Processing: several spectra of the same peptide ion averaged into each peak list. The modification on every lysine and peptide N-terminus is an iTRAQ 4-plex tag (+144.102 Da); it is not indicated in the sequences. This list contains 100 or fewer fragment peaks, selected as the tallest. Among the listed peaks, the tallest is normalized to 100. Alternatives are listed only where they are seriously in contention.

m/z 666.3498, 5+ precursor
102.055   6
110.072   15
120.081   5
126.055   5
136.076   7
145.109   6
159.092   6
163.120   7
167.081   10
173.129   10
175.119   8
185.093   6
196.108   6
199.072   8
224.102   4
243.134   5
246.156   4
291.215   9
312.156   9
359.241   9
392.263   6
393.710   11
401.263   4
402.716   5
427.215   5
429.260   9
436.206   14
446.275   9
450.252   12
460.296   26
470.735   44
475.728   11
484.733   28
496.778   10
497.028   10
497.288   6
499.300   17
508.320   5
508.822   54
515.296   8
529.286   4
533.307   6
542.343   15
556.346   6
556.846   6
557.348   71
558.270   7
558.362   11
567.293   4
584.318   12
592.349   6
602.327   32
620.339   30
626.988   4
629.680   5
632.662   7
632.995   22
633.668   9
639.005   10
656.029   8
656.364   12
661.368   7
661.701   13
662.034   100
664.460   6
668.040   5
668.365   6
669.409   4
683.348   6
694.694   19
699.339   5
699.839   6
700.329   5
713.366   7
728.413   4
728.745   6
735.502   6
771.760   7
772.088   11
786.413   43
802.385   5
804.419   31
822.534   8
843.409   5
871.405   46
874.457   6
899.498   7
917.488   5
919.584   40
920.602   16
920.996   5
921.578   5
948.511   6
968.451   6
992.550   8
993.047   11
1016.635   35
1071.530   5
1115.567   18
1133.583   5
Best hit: TISSSPSIESLPGGREFTGS[Phospho]PPPSATKK
Chance of being right: 80%
Close rivals: TISSSPSIESLPGGREFT[Phospho]GSPPPSATKK (confidence 15%)
Organism: Mus musculus
Fragment assignments (first sequence): 102.055 is immonium E | 120.081 is immonium F | 145.109 is intact tag | 167.081 is internal SP-18 | 185.093 is internal SP | 243.134 is internal IE | 246.156 is b1 | 291.215 is y1 | 359.241 is b2 | 427.215 is internal PSIE | 446.275 is b3 | 460.296 is y6^2 | 508.822 is y7^2 | 515.296 is b4-18 | 529.286 is y12^3 | 533.307 is b4 | 557.348 is y8^2 | 592.349 is a5 | 602.327 is b5-18 | 620.339 is b5 | 664.460 is y3 | 694.694 is y17^3 | 735.502 is y4 | 786.413 is b7-18 | 804.419 is b7 | 822.534 is y5 | 899.498 is b8-18 | 919.584 is y6 | 920.602 is y6 isotope | 992.550 is y17-98^2 | 993.047 is y17-98^2 isotope | 1016.635 is y7 | 1115.567 is b10-18 | 1133.583 is b10

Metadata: This one is from Mus musculus. The fragmentation method was HCD.